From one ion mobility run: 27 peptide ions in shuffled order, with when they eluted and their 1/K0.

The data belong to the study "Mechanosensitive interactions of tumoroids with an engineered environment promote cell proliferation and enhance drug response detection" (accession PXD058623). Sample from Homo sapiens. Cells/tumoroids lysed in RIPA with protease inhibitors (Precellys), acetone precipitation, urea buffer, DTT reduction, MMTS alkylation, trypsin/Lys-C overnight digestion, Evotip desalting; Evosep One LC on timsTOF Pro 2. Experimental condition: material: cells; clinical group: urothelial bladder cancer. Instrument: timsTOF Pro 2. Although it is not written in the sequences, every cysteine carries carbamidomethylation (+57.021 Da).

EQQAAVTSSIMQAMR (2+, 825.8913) RT 31.3 min; 1/K0 = 1.032
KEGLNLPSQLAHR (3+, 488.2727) RT 18.7 min; 1/K0 = 0.789
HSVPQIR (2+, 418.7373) RT 8.3 min; 1/K0 = 0.770
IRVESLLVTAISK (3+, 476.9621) RT 34.1 min; 1/K0 = 0.773
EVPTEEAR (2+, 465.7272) RT 7.7 min; 1/K0 = 0.792
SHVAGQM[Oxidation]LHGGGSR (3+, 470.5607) RT 5.2 min; 1/K0 = 0.762
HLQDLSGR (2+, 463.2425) RT 8.2 min; 1/K0 = 0.793
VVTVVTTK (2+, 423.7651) RT 12.0 min; 1/K0 = 0.758
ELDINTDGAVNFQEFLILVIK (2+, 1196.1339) RT 42.8 min; 1/K0 = 1.241
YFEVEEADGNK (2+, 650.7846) RT 18.0 min; 1/K0 = 0.888
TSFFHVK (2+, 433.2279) RT 17.4 min; 1/K0 = 0.780
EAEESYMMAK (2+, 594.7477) RT 15.2 min; 1/K0 = 0.879
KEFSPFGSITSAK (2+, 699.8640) RT 25.4 min; 1/K0 = 0.968
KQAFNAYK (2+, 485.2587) RT 8.1 min; 1/K0 = 0.792
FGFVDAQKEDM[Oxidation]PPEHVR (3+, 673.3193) RT 18.9 min; 1/K0 = 0.890
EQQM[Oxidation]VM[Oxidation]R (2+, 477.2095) RT 4.8 min; 1/K0 = 0.772
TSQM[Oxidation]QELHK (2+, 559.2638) RT 5.2 min; 1/K0 = 0.826
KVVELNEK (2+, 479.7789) RT 7.3 min; 1/K0 = 0.807
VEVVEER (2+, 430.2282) RT 10.0 min; 1/K0 = 0.763
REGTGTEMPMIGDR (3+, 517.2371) RT 18.5 min; 1/K0 = 0.755
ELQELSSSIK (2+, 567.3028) RT 20.0 min; 1/K0 = 0.854
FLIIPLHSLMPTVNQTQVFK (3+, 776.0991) RT 41.7 min; 1/K0 = 0.909
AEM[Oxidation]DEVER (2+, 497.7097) RT 6.3 min; 1/K0 = 0.801
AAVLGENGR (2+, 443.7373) RT 9.6 min; 1/K0 = 0.756
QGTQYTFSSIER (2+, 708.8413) RT 22.7 min; 1/K0 = 0.957
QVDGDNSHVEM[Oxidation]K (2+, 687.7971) RT 5.4 min; 1/K0 = 0.950
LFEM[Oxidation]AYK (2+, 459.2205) RT 17.4 min; 1/K0 = 0.775